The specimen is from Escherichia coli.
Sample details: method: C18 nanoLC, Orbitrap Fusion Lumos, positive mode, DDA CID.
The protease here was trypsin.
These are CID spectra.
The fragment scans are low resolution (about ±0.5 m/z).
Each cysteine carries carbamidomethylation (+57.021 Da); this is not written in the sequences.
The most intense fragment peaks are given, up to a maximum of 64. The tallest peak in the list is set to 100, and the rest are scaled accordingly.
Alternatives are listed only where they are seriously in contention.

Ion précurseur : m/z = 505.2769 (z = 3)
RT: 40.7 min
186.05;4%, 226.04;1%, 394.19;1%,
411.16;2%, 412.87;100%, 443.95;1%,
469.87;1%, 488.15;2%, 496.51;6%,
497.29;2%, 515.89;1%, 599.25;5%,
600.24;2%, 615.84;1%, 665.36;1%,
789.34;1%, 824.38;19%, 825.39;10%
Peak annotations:
b4+: 412.87
Leading candidate: ALVEAGVKP(ox)CGLGAR
Confidence: unlikely